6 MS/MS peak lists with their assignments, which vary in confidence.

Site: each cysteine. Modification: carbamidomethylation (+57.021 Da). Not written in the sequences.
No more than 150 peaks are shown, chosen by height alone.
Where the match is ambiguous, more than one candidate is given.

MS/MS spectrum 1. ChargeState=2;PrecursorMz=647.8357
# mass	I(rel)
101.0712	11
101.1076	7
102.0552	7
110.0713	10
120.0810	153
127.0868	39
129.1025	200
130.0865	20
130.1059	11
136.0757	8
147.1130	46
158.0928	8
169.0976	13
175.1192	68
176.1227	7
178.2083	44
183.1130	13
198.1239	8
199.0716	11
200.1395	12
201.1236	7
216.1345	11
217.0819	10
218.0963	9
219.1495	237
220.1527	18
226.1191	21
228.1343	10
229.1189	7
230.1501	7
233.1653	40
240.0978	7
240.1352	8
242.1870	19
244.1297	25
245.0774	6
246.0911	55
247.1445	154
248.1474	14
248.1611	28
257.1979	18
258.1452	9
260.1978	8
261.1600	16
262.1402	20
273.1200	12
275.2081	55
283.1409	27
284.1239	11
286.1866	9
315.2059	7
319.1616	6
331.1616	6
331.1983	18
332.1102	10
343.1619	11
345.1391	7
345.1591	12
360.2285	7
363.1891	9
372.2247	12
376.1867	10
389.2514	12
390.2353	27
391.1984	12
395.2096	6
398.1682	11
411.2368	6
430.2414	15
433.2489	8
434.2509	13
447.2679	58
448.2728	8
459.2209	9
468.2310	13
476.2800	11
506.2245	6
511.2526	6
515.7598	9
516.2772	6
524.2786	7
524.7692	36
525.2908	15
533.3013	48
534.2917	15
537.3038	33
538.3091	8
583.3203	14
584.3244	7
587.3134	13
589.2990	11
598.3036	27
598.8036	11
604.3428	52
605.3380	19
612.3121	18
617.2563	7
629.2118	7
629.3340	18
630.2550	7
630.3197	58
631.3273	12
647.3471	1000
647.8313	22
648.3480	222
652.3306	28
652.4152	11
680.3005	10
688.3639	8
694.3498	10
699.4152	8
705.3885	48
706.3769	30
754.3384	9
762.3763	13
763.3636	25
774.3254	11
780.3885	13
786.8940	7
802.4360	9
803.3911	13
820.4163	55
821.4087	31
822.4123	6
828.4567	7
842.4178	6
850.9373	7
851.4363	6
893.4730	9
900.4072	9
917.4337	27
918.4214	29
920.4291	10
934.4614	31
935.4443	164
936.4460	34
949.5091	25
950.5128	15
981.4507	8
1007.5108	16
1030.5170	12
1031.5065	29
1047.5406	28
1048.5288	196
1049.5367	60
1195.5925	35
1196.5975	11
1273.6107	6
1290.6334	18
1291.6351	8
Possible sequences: {"VFLN(deam)DTAGSNKK": "likely, 70%", "VFLNDTAGSN(deam)KK": "unlikely, 30%"}
The peaks do not settle the modification site.
What each peak is, taking the likeliest candidate: 147.11 is y1; 275.21 is y2; 389.25 is y3; 476.28 is y4; 533.30 is y5; 604.34 is y6; 705.39 is y7; 820.42 is y8; 935.44 is y9; 468.23 is y9 2+; 1048.53 is y10; 524.77 is y10 2+; 1195.59 is y11; 598.30 is y11 2+; 247.14 is b2; 360.23 is b3; 762.38 is b7; 129.10 is y1-H2O; 130.09 is y1-NH3; 257.20 is y2-H2O; 372.22 is y3-NH3; 516.28 is y5-NH3; 587.31 is y6-NH3; 688.36 is y7-NH3; 803.39 is y8-NH3; 917.43 is y9-H2O; 918.42 is y9-NH3; 459.22 is y9-H2O 2+; 1030.52 is y10-H2O; 1031.51 is y10-NH3; 515.76 is y10-H2O 2+; 589.30 is y11-H2O 2+; 219.15 is a2; 647.83 is p 2+; 199.07 is int DT-H2O; 201.12 is int LN(deam)-CO; 217.08 is int DT; 229.12 is int LN(deam); 233.17 is int FL-CO; 261.16 is int FL; 332.11 is int N(deam)DT; 345.14 is int DTAG; 376.19 is int FLN(deam); 101.11 is imm(K); 120.08 is imm(F); 130.11 is y1-H2O isotope; 220.15 is a2 isotope; 248.15 is b2 isotope; 598.80 is y11 2+ isotope; 605.34 is y6 isotope; 821.41 is y8 isotope; 822.41 is y8 2nd isotope; 936.45 is y9 isotope; 1049.54 is y10 isotope; 1196.60 is y11 isotope

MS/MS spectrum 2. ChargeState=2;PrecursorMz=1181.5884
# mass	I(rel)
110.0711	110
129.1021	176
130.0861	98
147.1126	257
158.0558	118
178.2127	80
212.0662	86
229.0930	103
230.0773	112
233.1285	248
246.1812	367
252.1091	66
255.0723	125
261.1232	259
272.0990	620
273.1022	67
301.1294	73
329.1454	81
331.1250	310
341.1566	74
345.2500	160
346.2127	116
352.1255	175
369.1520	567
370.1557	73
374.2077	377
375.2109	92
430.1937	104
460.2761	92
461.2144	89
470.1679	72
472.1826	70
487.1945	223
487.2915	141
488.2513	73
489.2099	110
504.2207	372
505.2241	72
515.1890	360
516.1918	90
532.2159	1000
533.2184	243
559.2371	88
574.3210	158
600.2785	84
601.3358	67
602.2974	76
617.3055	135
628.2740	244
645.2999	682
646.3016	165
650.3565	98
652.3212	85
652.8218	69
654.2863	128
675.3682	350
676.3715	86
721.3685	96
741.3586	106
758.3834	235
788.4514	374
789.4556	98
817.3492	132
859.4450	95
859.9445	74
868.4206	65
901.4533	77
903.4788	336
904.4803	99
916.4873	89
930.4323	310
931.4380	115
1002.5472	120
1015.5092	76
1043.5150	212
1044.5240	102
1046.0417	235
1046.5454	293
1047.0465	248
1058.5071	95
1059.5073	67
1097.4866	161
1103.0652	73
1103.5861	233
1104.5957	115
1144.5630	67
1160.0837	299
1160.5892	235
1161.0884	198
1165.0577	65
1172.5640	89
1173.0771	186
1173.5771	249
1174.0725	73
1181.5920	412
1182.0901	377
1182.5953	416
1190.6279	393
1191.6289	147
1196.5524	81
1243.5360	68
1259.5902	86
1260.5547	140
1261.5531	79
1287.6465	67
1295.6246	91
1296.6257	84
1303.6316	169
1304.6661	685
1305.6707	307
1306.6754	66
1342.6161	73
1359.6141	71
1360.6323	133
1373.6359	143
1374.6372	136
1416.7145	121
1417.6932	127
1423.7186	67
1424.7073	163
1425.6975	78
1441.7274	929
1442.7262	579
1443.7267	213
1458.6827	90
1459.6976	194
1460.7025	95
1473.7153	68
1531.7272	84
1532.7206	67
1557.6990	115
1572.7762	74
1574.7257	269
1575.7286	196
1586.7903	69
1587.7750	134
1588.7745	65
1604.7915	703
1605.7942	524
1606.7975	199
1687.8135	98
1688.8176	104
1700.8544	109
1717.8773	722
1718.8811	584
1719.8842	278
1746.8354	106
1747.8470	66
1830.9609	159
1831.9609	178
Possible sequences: {"(ac)-N(deam)NPYILYHNSTVDITNDVVK": "probable, 85%", "(ac)-NN(deam)PYILYHNSTVDITNDVVK": "unlikely, 15%"}
The peaks do not settle the modification site.
What each peak is, taking the likeliest candidate: 147.11 is y1; 246.18 is y2; 345.25 is y3; 460.28 is y4; 574.32 is y5; 675.37 is y6; 788.45 is y7; 903.48 is y8; 1002.55 is y9; 1103.59 is y10; 1190.63 is y11; 1304.67 is y12; 1441.73 is y13; 721.37 is y13 2+; 1604.79 is y14; 1717.88 is y15; 859.45 is y15 2+; 1830.96 is y16; 1046.04 is y18 2+; 1103.07 is y19 2+; 758.38 is b6; 1058.51 is b8; 1360.63 is b11; 1459.70 is b12; 1574.73 is b13; 1687.81 is b14; 129.10 is y1-H2O; 130.09 is y1-NH3; 1287.65 is y12-NH3; 1423.72 is y13-H2O; 1424.71 is y13-NH3; 1586.79 is y14-H2O; 1587.78 is y14-NH3; 1700.85 is y15-NH3; 1342.62 is b11-H2O; 1557.70 is b13-NH3; 1173.08 is p-NH3 2+; 1181.59 is p 2+; 230.08 is int ND; 233.13 is int PY-CO; 252.11 is int HN; 261.12 is int PY; 301.13 is int YH; 329.15 is int NDV; 331.13 is int TND; 374.21 is int PYI; 430.19 is int TNDV; 487.29 is int PYIL; 488.25 is int NPYI; 650.36 is int PYILY; 110.07 is imm(H); 375.21 is int PYI isotope; 676.37 is y6 isotope; 789.46 is y7 isotope; 859.94 is y15 2+ isotope; 904.48 is y8 isotope; 1046.55 is y18 2+ isotope; 1047.05 is y18 2+ 2nd isotope; 1059.51 is b8 isotope; 1104.60 is y10 isotope; 1173.58 is p-NH3 2+ isotope; 1174.07 is p-NH3 2+ 2nd isotope; 1182.09 is p 2+ isotope; 1182.60 is p 2+ 2nd isotope; 1191.63 is y11 isotope; 1305.67 is y12 isotope; 1306.68 is y12 2nd isotope; 1425.70 is y13-NH3 isotope; 1442.73 is y13 isotope; 1443.73 is y13 2nd isotope; 1460.70 is b12 isotope; 1575.73 is b13 isotope; 1588.77 is y14-NH3 isotope; 1605.79 is y14 isotope; 1606.80 is y14 2nd isotope; 1688.82 is b14 isotope; 1718.88 is y15 isotope; 1719.88 is y15 2nd isotope; 1831.96 is y16 isotope

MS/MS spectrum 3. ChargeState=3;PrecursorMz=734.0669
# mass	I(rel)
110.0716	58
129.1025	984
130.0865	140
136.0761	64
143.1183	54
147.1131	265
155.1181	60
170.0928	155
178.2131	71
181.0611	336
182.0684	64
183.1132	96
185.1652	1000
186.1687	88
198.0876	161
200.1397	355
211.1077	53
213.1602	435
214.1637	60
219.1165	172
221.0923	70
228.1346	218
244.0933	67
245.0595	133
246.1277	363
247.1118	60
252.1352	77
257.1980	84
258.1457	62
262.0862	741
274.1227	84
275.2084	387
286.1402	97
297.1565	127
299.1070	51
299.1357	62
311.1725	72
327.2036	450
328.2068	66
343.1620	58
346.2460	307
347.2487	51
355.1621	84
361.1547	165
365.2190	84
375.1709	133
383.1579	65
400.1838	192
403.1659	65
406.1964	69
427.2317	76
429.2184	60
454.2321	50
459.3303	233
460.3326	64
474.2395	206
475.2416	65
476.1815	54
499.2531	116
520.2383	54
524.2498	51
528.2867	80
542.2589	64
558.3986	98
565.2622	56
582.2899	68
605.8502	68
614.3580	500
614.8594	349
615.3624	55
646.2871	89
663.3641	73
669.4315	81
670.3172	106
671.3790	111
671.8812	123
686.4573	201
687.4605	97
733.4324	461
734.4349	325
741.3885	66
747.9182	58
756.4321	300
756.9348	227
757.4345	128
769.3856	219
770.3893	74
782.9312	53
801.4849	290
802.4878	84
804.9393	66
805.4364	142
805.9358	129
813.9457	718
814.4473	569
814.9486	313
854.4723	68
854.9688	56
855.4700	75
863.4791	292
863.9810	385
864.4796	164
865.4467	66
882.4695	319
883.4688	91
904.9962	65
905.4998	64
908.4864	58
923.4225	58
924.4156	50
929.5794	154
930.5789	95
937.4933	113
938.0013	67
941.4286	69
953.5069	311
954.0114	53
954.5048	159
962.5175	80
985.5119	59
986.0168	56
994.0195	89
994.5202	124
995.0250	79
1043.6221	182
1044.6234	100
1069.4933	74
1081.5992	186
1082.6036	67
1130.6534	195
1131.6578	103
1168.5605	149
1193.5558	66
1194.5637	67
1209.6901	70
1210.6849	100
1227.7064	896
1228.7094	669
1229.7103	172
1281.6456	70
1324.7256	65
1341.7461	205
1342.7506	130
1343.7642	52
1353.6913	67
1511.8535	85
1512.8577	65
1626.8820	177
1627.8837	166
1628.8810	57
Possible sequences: unassigned

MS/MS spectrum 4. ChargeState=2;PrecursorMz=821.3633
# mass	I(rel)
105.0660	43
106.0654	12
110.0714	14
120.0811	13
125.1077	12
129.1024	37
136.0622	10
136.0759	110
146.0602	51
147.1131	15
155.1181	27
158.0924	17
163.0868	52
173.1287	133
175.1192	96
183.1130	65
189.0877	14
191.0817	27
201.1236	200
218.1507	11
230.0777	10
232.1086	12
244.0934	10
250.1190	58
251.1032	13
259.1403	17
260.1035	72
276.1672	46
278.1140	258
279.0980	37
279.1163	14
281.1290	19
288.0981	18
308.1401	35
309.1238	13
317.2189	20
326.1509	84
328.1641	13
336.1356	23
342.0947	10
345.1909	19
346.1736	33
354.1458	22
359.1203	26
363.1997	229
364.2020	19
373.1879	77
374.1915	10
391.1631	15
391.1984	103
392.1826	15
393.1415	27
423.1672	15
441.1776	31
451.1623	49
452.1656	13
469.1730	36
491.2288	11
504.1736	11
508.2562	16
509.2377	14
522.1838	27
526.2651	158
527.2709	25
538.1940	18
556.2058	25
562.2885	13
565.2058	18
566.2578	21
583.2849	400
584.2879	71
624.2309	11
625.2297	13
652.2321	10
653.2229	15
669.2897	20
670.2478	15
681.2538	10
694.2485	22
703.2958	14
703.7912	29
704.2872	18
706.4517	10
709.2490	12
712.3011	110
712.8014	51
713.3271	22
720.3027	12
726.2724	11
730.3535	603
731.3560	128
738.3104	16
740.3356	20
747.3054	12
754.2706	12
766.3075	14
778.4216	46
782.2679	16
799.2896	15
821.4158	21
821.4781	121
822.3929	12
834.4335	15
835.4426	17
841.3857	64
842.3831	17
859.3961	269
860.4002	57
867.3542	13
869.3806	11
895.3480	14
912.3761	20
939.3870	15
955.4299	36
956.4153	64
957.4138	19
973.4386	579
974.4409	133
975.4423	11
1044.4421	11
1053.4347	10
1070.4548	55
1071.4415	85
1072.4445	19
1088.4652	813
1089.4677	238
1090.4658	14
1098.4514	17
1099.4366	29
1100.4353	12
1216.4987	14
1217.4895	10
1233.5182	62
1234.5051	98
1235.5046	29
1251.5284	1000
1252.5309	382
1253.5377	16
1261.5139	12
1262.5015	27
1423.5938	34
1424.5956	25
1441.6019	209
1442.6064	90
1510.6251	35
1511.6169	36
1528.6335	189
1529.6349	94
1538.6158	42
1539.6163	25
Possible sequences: unidentified

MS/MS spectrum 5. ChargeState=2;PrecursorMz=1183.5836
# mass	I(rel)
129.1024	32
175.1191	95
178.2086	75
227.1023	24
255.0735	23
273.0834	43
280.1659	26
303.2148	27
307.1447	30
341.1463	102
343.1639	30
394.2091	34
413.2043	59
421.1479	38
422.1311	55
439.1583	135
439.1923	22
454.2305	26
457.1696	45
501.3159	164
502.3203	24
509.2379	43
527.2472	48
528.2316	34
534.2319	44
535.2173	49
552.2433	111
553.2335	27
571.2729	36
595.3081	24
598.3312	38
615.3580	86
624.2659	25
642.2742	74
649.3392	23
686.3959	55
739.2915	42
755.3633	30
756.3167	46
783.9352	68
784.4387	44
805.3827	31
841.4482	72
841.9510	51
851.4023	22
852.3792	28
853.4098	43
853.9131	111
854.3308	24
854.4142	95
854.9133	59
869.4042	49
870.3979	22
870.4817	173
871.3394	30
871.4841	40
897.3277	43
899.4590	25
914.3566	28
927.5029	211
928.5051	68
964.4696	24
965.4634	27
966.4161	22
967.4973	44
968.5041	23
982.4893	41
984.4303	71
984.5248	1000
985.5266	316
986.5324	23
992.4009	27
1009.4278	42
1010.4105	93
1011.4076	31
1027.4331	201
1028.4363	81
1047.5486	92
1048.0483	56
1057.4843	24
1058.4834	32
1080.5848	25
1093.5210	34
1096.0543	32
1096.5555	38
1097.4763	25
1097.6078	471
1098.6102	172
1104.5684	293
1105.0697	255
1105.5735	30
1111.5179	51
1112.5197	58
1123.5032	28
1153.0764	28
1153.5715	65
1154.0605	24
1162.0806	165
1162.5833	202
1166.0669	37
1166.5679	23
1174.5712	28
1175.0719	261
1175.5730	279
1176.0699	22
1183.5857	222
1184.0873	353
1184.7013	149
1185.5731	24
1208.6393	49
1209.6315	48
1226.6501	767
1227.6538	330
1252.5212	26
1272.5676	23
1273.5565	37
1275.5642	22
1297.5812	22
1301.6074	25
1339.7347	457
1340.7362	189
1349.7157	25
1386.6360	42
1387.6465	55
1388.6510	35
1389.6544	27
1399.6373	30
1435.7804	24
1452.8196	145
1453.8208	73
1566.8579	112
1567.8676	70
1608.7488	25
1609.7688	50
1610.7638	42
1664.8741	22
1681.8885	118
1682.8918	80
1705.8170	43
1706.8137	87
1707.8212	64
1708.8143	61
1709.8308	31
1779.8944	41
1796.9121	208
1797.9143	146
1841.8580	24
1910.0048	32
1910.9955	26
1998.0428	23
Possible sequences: {"(ac)-DGGPSLDDNLIEIGGPSANPTKR via the M+1 peak": "confident, 99%"}
What each peak is: 175.12 is y1; 303.21 is y2; 501.32 is y4; 615.36 is y5; 686.40 is y6; 870.48 is y8; 927.50 is y9; 984.52 is y10; 1097.61 is y11; 1226.65 is y12; 1339.73 is y13; 1452.82 is y14; 1566.86 is y15; 783.94 is y15 2+; 1681.89 is y16; 841.45 is y16 2+; 1796.91 is y17; 1910.00 is y18; 1047.55 is y20 2+; 1104.57 is y22 2+; 598.33 is y5-NH3; 967.50 is y10-NH3; 1080.58 is y11-NH3; 1208.64 is y12-H2O; 1435.78 is y14-NH3; 1664.87 is y16-NH3; 1779.89 is y17-NH3; 1174.57 is p-NH3 2+; 343.16 is int DNL; 413.20 is int PSLD; 528.23 is int PSLDD; 642.27 is int PSLDDN; 502.32 is y4 isotope; 784.44 is y15 2+ isotope; 841.95 is y16 2+ isotope; 871.48 is y8 isotope; 928.51 is y9 isotope; 968.50 is y10-NH3 isotope; 985.53 is y10 isotope; 986.53 is y10 2nd isotope; 1048.05 is y20 2+ isotope; 1098.61 is y11 isotope; 1105.07 is y22 2+ isotope; 1105.57 is y22 2+ 2nd isotope; 1175.07 is p-NH3 2+ isotope; 1175.57 is p-NH3 2+ 2nd isotope; 1176.07 is p-NH3 2+ 3rd isotope; 1209.63 is y12-H2O isotope; 1227.65 is y12 isotope; 1340.74 is y13 isotope; 1453.82 is y14 isotope; 1567.87 is y15 isotope; 1682.89 is y16 isotope; 1797.91 is y17 isotope; 1911.00 is y18 isotope

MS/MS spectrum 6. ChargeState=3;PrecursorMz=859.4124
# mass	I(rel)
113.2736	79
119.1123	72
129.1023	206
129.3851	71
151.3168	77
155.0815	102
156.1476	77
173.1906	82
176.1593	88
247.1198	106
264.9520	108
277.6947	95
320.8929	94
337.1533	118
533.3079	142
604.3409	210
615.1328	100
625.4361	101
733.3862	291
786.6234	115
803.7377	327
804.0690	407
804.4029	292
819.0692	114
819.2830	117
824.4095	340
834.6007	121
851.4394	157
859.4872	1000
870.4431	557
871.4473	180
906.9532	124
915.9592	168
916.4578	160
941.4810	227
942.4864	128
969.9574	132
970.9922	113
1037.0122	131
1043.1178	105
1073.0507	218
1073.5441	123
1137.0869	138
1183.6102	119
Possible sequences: none found

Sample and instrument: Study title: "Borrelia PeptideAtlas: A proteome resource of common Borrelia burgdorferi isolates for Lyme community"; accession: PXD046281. The sample comes from Borreliella burgdorferi. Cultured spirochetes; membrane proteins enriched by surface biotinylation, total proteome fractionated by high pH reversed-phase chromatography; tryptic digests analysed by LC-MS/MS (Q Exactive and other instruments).